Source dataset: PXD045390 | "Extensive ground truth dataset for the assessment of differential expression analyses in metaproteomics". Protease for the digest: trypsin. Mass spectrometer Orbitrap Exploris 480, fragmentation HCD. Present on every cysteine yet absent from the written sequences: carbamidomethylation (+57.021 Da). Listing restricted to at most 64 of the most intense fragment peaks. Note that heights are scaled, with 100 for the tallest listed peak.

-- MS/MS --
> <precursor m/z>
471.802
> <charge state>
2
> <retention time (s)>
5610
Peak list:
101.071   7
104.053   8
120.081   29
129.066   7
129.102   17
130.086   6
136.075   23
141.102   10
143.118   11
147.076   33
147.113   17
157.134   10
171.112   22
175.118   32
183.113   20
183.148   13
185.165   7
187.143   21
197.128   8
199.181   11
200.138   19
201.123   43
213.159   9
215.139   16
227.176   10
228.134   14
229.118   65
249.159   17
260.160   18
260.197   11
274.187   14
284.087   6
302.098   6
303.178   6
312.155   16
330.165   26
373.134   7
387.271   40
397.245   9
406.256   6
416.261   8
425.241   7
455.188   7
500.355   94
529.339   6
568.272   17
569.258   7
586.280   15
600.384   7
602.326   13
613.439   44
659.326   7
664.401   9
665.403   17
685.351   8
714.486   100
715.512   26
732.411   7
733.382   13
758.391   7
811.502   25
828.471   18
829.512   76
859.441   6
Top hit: LDTLLLVR (almost certain)
PTMs: none; Molecular formula: C43H79N11O12; Bond coverage: 7 of 7; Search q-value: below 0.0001; Neutral mass: 941.589 Da; Order not fixed by the main ion series: none
Fragment matches: 175.118 y1 +R; 274.187 y2 +V; 387.271 y3 +L; 500.355 y4 +L; 613.439 y5 +L; 714.486 y6 +T; 829.512 y7 +D; 229.118 b2 +LD; 330.165 b3 +T; 811.502 y7-H2O; 406.256 y7-H2O++; 312.155 b3-H2O; 425.241 b4-H2O; 201.123 a2; 185.165 internal-LV-CO; 187.143 internal-TL-CO; 197.128 internal-TL-H2O; 199.181 internal-LL-CO; 213.159 internal-LV; 215.139 internal-TL; 227.176 internal-LL